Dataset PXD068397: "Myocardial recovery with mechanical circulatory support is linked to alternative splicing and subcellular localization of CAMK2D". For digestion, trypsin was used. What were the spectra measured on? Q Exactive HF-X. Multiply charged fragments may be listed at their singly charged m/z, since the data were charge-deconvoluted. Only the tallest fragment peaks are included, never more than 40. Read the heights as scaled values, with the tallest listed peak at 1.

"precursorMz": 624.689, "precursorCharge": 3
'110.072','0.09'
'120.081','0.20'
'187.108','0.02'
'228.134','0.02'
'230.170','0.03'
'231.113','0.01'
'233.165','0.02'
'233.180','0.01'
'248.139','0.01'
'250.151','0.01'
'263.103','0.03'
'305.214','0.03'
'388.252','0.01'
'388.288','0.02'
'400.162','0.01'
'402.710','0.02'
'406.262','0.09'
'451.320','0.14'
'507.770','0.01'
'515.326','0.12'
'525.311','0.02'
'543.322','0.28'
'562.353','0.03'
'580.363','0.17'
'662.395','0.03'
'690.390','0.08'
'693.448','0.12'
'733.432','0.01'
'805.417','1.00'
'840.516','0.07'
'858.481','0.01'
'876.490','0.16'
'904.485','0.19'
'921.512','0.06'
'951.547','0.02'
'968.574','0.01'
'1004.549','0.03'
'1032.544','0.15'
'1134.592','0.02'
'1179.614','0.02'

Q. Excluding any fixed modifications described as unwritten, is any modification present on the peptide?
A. Yes. Present: a TMTpro tag on the N-terminus and a TMTpro tag on K10.

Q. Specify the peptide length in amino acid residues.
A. Residue count: 10.

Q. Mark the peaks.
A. {"805.417": "b4", "543.322": "b2", "120.081": "F immonium", "904.485": "b5", "580.363": "y2", "876.490": "a5", "1032.544": "b6", "451.320": "y1", "515.326": "a2", "693.448": "y3", "110.072": "H immonium", "406.262": "b1", "690.390": "b3", "840.516": "y4", "662.395": "a3", "562.353": "y2-H2O", "305.214": "tag ion", "263.103": "int FD", "1004.549": "a6", "951.547": "y5-NH3", "228.134": "int VQ", "1179.614": "b7", "525.311": "b2-H2O", "400.162": "int HFD", "968.574": "y5", "507.770": "b6-H2O^2"}

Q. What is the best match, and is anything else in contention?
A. [TMTpro]-THFDVQFLEK[TMTpro]
ID confidence: confident